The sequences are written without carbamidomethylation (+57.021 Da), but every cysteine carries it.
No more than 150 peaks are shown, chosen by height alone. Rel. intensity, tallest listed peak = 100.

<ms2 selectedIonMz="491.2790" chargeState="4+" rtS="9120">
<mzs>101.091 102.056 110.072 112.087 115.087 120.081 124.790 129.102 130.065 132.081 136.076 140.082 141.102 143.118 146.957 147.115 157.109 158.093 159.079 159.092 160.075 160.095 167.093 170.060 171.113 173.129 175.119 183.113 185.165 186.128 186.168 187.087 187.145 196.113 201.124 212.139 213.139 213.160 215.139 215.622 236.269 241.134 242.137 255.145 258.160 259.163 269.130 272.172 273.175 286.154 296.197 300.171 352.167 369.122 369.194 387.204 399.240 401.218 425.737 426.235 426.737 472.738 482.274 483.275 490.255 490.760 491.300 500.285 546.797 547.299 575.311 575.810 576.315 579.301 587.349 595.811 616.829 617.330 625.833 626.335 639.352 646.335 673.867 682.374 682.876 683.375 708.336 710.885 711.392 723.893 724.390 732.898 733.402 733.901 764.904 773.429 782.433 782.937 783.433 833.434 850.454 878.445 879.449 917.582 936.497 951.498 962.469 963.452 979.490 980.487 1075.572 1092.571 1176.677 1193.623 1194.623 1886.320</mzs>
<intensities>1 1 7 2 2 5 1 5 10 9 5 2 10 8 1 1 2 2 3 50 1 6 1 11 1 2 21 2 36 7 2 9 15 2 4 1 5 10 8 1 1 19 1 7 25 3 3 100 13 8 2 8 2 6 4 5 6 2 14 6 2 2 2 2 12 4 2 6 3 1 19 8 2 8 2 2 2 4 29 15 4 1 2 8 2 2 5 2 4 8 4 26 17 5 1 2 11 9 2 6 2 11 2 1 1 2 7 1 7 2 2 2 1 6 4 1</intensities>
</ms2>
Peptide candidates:
  VLWVTLTGIEGHRVEPR | very strong
Molecular formula: C89H144N26O24
From protein: Hexokinase-3 (HK3, P52790)
Protein positions: 105-121
Protein's organism: Homo sapiens
Observed mass: 1961.087 Da
Residues the ladder does not order: V1-L2, I9-E10, G11-R13
Assignments: 272.172 y2, 159.092 immonium W, 185.165 a2, 625.833 y11++, 732.898 y13++, 258.160 internal-WV-CO, 175.119 y1, 575.311 y10++, 733.402 y13++ iso1, 187.145 internal-TL-CO, 626.335 y11++ iso1, 425.737 y7++, 273.175 y2 iso1, 782.433 y14++, 213.160 b2, 782.937 y14++ iso1, 575.810 y10++ iso1, 723.893 y13-H2O++, 215.139 internal-TL, 300.171 internal-LW, 682.374 y12++, 143.118 internal-GI-CO, 286.154 internal-WV, 255.145 y2-NH3, 110.072 immonium H, 962.469 y8-NH3, 160.095 immonium W iso1, 500.285 y4, 399.240 b3, 426.235 y7++ iso1, 833.434 y7-NH3, 733.901 y13++ iso2, 387.204 internal-WVT, 724.390 y13-H2O++ iso1, 639.352 y5-NH3, 369.194 internal-WVT-H2O, 201.124 internal-VT, 617.330 y11-NH3++, 546.797 y9++, 259.163 internal-WV-CO iso1, 112.087 immonium R-NH3, 576.315 y10++ iso2, 616.829 y11-H2O++, 186.168 a2 iso1, 850.454 y7, 773.429 y14-H2O++, 426.737 y7++ iso2, 183.113 internal-VT-H2O, 482.274 y4-H2O, 783.433 y14++ iso2, 158.093 y1-NH3, 683.375 y12++ iso2, 682.876 y12++ iso1, 173.129 internal-VT-CO, 401.218 y3, 1075.572 y9-NH3, 673.867 y12-NH3++, 157.109 y1-H2O, 547.299 y9++ iso1, 171.113 internal-GI, 102.056 immonium E

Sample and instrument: Sampled organism(s): Homo sapiens. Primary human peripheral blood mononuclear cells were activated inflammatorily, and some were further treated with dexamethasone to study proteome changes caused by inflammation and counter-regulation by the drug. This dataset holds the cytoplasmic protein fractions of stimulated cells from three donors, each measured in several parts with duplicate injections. Experimental condition: material: peripheral blood mononuclear cells; treatment: inflammatory stimulation; extract: cytoplasmic protein fraction; method: Q Exactive, shotgun LC-MS/MS. Digested with trypsin. Spectra were acquired by HCD fragmentation.